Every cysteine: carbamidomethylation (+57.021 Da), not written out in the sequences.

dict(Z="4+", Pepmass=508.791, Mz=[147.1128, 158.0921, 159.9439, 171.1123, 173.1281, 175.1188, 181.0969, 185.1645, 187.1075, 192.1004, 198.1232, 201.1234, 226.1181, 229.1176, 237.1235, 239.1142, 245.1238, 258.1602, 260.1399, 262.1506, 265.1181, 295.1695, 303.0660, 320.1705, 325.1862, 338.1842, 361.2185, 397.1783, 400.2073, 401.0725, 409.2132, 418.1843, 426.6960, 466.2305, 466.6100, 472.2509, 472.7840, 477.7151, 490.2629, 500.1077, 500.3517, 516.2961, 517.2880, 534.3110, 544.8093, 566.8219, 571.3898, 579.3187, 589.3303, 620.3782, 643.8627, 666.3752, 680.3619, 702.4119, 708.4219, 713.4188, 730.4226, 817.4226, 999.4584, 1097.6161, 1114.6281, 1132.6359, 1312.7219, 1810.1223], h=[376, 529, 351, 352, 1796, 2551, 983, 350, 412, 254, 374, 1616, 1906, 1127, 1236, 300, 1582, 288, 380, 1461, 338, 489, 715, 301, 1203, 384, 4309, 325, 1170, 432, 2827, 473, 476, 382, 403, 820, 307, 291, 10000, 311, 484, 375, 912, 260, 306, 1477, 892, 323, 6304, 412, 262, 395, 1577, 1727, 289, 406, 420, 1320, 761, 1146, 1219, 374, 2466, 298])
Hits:
- YTKKVPQVSTPTLVEVSR, confident, 99%
PTMs: none
Elemental formula: C91H154N24O28
Monoisotopic mass: 2031.1364 Da
Bond coverage: 11 of 17
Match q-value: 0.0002
Protein: Albumin (ALB, P02768)
Protein positions: 435-452
Taxon: Homo sapiens
Fragment matches: 158.0921 [y1-NH3], 175.1188 [y1], 187.1075 [int. VS], 198.1232 [int. PQ-CO], 201.1234 [int. VE-CO], 226.1181 [int. PQ], 229.1176 [int. VE], 237.1235 [a2], 245.1238 [y2-NH3], 262.1506 [y2], 265.1181 [b2], 295.1695 [y5²⁺], 325.1862 [int. VPQ], 361.2185 [y3], 472.2509 [y4-H2O], 472.7840 [b8²⁺], 490.2629 [y4], 516.2961 [b9²⁺], 544.8093 [y10²⁺], 566.8219 [b10²⁺], 589.3303 [y5], 620.3782 [b5], 702.4119 [y6], 713.4188 [b13-H2O²⁺], 1114.6281 [b10-H2O], 1132.6359 [b10], 1312.7219 [b12-H2O]

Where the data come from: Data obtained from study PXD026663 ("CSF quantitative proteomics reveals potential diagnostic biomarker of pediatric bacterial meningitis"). Taxon: Homo sapiens. The enzyme used for digestion was trypsin. Spectra from Q Exactive. Fragment peaks have been charge-reduced to 1+ wherever their charge could be determined.